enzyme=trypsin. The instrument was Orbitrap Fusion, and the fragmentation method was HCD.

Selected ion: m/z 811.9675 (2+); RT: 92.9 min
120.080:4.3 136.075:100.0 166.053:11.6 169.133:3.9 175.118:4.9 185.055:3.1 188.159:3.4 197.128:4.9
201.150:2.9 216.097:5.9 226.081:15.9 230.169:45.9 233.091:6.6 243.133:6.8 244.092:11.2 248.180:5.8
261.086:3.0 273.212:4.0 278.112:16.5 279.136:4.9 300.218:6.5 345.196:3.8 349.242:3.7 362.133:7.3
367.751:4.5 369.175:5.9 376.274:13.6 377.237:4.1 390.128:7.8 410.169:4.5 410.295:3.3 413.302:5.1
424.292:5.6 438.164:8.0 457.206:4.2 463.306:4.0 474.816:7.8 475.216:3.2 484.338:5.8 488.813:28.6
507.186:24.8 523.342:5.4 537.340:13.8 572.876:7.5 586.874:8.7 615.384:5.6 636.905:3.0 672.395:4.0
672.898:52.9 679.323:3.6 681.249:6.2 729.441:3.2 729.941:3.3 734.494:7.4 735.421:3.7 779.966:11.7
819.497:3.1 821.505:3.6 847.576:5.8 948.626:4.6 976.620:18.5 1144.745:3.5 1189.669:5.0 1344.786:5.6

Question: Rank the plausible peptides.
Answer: [TMT6plex]-FK[TMT6plex]LEPVGDLM[Oxidation] (high, 99%)

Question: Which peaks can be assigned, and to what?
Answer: b8 2+ = 672.898; tag ion = 230.169; b4 = 976.620; b5 2+ = 537.340; prec-CH4SO 2+ = 779.966; y1 = 166.053; b6 2+ = 586.874; b2 = 734.494; internal-PVGD = 369.175; b3 = 847.576; b7 2+ = 615.384; b8 = 1344.786; y2 = 279.136; a4 = 948.626; imm F = 120.080; b1 = 377.237; a1 = 349.242; b9 2+ isotope = 729.941; b9 2+ = 729.441

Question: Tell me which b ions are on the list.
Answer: b1, b2, b3, b4, b5, b6, b7, b8 and b9.